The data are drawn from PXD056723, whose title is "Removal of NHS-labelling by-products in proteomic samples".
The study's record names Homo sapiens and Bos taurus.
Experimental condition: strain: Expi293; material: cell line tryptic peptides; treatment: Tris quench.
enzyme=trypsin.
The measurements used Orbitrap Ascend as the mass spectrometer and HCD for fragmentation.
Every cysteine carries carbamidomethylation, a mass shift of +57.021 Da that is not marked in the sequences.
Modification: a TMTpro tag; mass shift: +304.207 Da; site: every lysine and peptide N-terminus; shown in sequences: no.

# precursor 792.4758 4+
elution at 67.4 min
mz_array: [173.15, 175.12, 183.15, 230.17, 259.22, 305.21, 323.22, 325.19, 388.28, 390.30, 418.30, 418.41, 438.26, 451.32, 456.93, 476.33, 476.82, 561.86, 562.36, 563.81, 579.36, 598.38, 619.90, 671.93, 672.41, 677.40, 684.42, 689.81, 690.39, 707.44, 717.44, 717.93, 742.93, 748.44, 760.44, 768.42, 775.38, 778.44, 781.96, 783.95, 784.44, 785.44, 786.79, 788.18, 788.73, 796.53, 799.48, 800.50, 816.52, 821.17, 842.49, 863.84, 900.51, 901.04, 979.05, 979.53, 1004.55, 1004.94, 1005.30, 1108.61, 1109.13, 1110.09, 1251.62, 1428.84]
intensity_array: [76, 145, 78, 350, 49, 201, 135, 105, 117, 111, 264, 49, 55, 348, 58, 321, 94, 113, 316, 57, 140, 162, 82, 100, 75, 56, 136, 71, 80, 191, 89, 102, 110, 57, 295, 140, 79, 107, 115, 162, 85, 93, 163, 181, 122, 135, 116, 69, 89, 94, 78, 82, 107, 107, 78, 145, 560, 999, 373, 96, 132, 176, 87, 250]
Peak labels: 451.32 = y1 +K; 707.44 = y3 +QQ; 619.90 = y5++ +KV; 684.42 = y6++ +E; 418.30 = b1 +I; 476.33 = b3++ +TK; 598.38 = b5++ +PF; 671.93 = b6++ +F; 900.51 = b11++; 562.36 = y2-NH3; 390.30 = a1; 305.21 = cleaved tag
First choice: ITKPFFAAISDEKVQQK
Confidence: very strong, 99%
Modified residues: only the fixed ones
Monoisotopic mass: 3165.8908 Da
Error: -5.3 ppm
Intensity explained: 24%
Cleavages seen: 8 of 16
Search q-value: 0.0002
Species: Homo sapiens
Residues whose order the peaks leave open: T2-K3, P4-F5, A7-D11, K13-V14